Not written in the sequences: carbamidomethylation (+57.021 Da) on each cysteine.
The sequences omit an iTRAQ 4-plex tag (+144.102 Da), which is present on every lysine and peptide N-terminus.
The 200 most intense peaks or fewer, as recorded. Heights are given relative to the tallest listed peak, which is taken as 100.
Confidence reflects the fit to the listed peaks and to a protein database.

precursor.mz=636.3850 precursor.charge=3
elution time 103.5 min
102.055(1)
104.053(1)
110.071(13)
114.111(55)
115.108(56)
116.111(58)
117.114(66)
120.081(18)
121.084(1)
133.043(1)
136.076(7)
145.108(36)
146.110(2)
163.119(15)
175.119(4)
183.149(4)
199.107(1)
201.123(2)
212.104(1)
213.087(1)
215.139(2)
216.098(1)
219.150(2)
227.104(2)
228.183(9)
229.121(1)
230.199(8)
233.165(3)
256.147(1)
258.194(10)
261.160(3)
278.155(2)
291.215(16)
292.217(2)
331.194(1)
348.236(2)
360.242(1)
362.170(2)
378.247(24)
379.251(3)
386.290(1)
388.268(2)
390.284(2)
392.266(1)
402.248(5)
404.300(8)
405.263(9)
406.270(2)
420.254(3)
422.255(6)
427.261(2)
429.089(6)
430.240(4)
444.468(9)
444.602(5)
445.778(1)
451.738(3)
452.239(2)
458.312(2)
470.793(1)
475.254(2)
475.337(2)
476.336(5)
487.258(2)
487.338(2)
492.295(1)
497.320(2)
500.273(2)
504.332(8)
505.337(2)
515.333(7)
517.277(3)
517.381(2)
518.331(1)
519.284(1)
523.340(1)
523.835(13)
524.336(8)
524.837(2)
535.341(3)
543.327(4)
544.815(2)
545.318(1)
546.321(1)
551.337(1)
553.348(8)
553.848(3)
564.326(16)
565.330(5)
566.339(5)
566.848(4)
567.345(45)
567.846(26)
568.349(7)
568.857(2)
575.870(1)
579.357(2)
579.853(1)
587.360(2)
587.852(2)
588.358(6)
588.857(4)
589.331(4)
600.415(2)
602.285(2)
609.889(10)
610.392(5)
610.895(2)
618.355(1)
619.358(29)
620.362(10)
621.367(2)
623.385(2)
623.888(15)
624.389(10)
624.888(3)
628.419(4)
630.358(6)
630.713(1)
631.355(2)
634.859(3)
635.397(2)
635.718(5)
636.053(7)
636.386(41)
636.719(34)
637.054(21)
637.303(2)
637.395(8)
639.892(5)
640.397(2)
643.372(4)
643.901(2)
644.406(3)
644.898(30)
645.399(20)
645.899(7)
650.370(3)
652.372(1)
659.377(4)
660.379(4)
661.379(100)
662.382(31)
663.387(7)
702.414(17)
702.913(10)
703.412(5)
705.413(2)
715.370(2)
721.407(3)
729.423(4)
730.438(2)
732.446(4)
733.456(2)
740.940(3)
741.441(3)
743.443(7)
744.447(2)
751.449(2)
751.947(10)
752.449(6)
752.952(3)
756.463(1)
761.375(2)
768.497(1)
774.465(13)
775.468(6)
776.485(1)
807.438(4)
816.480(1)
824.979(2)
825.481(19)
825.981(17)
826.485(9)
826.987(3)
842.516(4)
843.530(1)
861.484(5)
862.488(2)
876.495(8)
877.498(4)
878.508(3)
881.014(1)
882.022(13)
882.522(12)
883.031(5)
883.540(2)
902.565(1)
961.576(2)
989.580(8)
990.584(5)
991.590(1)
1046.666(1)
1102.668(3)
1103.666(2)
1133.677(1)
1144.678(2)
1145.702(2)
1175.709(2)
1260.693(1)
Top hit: IFVDIEKLPWSK
How sure: 99%
Modified residues: only the fixed ones
Calculated monoisotopic mass: 1906.1293 Da
Backbone bonds with an ion: 11 of 11
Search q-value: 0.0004
Species: Homo sapiens
Precursor neutral mass: 1906.133 Da
Residues whose order the peaks leave open: none
Peaks accounted for: {"102.06": "immonium E", "114.11": "reporter", "115.11": "reporter", "116.11": "reporter", "117.11": "reporter", "120.08": "immonium F", "121.08": "immonium F isotope", "145.11": "whole tag", "146.11": "whole tag isotope", "201.12": "internal DI-CO", "229.12": "internal DI", "230.20": "a1", "258.19": "b1", "291.22": "y1", "292.22": "y1 isotope", "331.19": "y4++", "362.17": "internal FVD", "378.25": "y2", "379.25": "y2 isotope", "386.29": "internal KL", "402.25": "internal EK", "405.26": "b2", "406.27": "b2 isotope", "475.25": "internal FVDI", "476.34": "a3", "497.32": "internal IEK-H2O", "504.33": "b3", "505.34": "b3 isotope", "515.33": "internal IEK", "523.84": "y6++", "524.34": "y6++ isotope", "524.84": "y6++ 2nd isotope", "546.32": "y3-H2O", "564.33": "y3", "565.33": "y3 isotope", "567.35": "b7++", "567.85": "b7++ isotope", "568.35": "b7++ 2nd isotope", "579.36": "y7-H2O++", "588.36": "y7++", "588.86": "y7++ isotope", "619.36": "b4", "620.36": "b4 isotope", "621.37": "b4 2nd isotope", "623.89": "b8++", "624.39": "b8++ isotope", "624.89": "b8++ 2nd isotope", "628.42": "internal IEKL", "630.36": "internal DIEK", "630.71": "prec-NH3+++", "636.39": "prec+++", "636.72": "prec+++ isotope", "637.05": "prec+++ 2nd isotope", "643.37": "y4-H2O", "644.90": "y8++", "645.40": "y8++ isotope", "645.90": "y8++ 2nd isotope", "661.38": "y4", "662.38": "y4 isotope", "663.39": "y4 2nd isotope", "702.41": "y9++", "702.91": "y9++ isotope", "703.41": "y9++ 2nd isotope", "732.45": "b5", "751.95": "y10++", "752.45": "y10++ isotope", "752.95": "y10++ 2nd isotope", "774.47": "y5", "775.47": "y5 isotope", "816.48": "y11-H2O++", "825.48": "y11++", "825.98": "y11++ isotope", "826.49": "y11++ 2nd isotope", "826.99": "y11++ 3rd isotope", "861.48": "b6", "862.49": "b6 isotope", "1046.67": "y6", "1133.68": "b7", "1175.71": "y7"}

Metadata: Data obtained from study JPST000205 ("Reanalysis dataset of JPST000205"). Sample species: Homo sapiens. The sample: strain: HCT116; material: cells; health: colorectal cancer; itraq mix: metastatic clone (116, 117) vs non-metastatic parent clone (114, 115). The enzyme used for digestion was trypsin. Instrument used: LTQ Orbitrap Velos.